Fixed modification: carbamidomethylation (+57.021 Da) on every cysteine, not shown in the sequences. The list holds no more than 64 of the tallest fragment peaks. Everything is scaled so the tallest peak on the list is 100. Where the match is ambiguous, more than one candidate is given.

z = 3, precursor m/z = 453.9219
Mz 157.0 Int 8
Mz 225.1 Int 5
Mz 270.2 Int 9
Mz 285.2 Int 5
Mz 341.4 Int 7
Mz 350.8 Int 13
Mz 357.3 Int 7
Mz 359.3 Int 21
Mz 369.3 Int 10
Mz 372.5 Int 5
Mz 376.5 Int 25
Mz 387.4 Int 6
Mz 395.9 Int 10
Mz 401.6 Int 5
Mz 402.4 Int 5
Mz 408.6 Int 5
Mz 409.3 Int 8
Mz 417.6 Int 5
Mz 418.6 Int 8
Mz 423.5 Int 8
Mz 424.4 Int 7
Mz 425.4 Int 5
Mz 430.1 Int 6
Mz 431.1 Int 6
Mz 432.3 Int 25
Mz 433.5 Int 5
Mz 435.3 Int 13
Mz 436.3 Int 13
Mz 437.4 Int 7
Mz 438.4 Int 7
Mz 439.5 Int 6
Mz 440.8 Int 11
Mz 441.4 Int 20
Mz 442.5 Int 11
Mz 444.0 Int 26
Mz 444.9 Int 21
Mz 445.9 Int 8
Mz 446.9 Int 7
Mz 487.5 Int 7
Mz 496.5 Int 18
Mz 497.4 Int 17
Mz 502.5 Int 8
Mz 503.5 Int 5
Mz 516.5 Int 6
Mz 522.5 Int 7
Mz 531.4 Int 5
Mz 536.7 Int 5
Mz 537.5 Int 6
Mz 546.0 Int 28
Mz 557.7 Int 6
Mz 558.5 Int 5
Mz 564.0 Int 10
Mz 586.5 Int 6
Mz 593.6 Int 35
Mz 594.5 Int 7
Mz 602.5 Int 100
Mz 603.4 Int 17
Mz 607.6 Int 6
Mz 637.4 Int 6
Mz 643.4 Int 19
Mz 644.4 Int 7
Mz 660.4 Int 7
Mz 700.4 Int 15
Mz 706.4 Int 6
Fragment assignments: 157.0: b2, 270.2: b3, 350.8: y7^2, 357.3: y3, 359.3: b7^2, 369.3: b4, 432.3: y8^2, 496.5: y9^2, 546.0: y10^2, 593.6: y11-H2O^2, 602.5: y11^2, 643.4: y6, 644.4: y6 13C, 660.4: b6, 700.4: y7
Call: GVIVQYGGQTPLK (99%)
Mods: none
Observed mass: 1358.744 Da

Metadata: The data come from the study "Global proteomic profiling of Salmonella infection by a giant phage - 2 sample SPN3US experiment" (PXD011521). Peptides were generated by digestion with trypsin. Instrument used: LTQ Orbitrap Velos. Fragment m/z values are accurate only to about 0.5.